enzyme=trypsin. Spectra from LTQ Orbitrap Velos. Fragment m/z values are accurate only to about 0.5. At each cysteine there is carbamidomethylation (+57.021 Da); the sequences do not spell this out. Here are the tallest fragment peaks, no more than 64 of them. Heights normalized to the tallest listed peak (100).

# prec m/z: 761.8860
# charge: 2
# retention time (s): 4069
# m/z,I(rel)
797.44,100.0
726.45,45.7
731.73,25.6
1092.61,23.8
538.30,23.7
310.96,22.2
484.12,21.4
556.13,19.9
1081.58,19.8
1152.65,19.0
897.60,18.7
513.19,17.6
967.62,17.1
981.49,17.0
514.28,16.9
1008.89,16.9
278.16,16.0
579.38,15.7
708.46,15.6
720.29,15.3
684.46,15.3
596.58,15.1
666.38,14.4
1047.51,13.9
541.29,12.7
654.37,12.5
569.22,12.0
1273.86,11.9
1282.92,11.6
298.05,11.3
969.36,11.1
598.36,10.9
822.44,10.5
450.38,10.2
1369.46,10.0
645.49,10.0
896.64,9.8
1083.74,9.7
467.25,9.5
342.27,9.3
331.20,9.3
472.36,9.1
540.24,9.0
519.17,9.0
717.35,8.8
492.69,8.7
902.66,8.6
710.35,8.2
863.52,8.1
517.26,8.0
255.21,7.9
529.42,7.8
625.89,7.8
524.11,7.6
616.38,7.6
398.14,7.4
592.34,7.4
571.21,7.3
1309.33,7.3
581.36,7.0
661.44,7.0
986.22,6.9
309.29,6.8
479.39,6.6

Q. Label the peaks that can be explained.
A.
684.46	y6
797.44	y7 +L
896.64	y8 +V
1081.58	y10 +NA
541.29	y10^2
1152.65	y11 +A
726.45	b7
666.38	y6-H2O
708.46	b7-H2O
822.44	b8-NH3
538.30	b5-H2O or y5-H2O
967.62	b9 or y9

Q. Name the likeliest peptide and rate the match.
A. IQEANAVLQQHTGN 0.99